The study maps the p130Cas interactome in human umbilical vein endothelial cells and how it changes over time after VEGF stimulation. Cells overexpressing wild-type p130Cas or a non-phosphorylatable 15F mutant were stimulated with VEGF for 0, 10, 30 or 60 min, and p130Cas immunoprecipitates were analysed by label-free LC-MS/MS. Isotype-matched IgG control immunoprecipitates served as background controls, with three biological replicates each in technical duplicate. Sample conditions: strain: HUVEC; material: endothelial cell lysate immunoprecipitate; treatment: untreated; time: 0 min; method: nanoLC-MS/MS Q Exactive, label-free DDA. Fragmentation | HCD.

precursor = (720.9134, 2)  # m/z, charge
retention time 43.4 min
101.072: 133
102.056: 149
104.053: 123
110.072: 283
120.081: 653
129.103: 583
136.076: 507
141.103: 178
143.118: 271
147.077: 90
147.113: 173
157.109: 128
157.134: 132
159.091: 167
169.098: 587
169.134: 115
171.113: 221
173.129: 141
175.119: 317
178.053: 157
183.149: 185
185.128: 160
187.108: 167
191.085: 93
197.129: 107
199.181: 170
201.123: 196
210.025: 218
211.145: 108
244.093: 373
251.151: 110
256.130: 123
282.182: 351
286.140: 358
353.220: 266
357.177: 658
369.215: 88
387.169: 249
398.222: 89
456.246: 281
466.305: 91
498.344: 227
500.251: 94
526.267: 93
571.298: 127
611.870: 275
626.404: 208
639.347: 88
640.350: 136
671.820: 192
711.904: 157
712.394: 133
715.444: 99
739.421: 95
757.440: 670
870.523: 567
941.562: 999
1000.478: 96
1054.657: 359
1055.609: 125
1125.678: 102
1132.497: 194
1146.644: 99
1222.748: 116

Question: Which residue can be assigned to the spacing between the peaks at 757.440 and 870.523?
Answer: The interval measures 113.083 and matches leucine or isoleucine (L/I), residue mass 113.084.

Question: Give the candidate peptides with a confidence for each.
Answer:
1. MSPAIAIMQPILR | fairly high

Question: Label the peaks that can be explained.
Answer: [(101.072, "immonium Q"), (104.053, "immonium M"), (157.109, "y1-H2O"), (175.119, "y1"), (191.085, "a2"), (256.130, "int. SPA"), (282.182, "int. PAI"), (353.220, "int. PAIA"), (369.215, "int. SPAI"), (387.169, "b4"), (466.305, "int. PAIAI"), (498.344, "y4"), (500.251, "b5"), (571.298, "b6"), (611.870, "y11++"), (626.404, "y5"), (711.904, "p-H2O++"), (712.394, "p-NH3++"), (757.440, "y6"), (870.523, "y7"), (941.562, "y8"), (1054.657, "y9"), (1125.678, "y10"), (1222.748, "y11")]

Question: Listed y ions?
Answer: y1, y4, y5, y6, y7, y8, y9, y10 and y11.

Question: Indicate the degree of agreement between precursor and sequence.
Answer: With a calculated m/z of 720.9069, the error comes to +9.0 ppm.